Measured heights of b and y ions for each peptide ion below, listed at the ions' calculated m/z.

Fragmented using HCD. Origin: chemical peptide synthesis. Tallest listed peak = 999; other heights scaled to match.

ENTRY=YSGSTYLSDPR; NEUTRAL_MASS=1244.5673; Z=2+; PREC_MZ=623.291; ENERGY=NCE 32
272.172	999 = y2
995.479	104 = y9
750.378	75 = y6
251.103	72 = b2
587.315	66 = y5
1082.511	60 = y10
851.426	58 = y7
175.119	37 = y1
474.231	31 = y4
938.458	28 = y8
308.124	12 = b3
496.204	12 = b5
395.156	8 = b4
387.199	6 = y3
659.267	5 = b6
974.410	4 = b9
772.351	3 = b7
375.693	1 = y6++
//

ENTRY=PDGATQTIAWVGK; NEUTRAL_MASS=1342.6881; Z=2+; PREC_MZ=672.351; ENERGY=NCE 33
204.134	999 = y2
270.108	547 = b3
213.087	507 = b2
303.203	470 = y3
489.282	430 = y4
560.319	420 = y5
341.146	386 = b4
1003.557	359 = y9
147.113	349 = y1
774.451	294 = y7
855.421	237 = b9
1246.643	222 = y12
1131.616	216 = y11
902.509	177 = y8
673.403	173 = y6
570.252	142 = b6
442.193	115 = b5
784.384	112 = b8
671.299	109 = b7
1041.500	58 = b10
623.825	47 = y12++
1074.594	46 = y10
//

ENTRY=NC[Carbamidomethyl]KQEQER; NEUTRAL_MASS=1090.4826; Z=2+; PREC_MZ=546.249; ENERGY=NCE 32
689.321	999 = y5
817.416	737 = y6
489.227	691 = y7++
561.263	461 = y4
275.081	344 = b2
409.212	331 = y6++
175.119	239 = y1
432.220	174 = y3
304.162	80 = y2
531.234	69 = b4
403.176	45 = b3
977.447	44 = y7
660.277	40 = b5
345.164	19 = y5++
788.336	15 = b6
//